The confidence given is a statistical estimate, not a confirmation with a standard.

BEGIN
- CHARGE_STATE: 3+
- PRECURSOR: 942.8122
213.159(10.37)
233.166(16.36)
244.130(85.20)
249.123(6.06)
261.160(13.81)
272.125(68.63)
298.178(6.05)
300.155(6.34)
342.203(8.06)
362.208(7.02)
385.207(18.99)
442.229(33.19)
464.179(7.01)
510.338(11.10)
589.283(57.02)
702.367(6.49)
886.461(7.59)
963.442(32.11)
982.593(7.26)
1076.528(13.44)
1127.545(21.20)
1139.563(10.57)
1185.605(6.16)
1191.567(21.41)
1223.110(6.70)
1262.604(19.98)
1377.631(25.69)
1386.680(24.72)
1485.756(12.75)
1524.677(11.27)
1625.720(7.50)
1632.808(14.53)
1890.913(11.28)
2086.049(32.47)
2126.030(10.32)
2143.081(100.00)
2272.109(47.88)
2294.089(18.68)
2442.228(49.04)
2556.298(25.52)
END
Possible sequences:
1. D(cam)VLGIEGPVDAAFVC(cam)EDHHVVHIIK - 30%
2. (cam)-DVLGIEGPVDAAFVC(cam)EDHHVVHIIK - 10%
Neutral mass: 2825.415 Da
Explained peaks, assuming the first:
ion	m/z
y4	510.338
y8	982.593
y11	1386.680
y12	1485.756
y13	1632.808
y18	2086.049
y19	2143.081
y20	2272.109
y22	2442.228
b2	272.125
b3	385.207
b4	442.229
y19-NH3	2126.030
y20-H2O++	1127.545
a2	244.130
int VL	213.159
int GIE	300.155

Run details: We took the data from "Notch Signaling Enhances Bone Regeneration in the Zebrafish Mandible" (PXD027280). Organism(s): Danio rerio. Sample conditions: material: regenerating mandible tissue. Proteins were digested with trypsin. Measurements were performed with Q Exactive HF as the instrument. Fragments with a clear isotope pattern were recalculated as singly charged ions.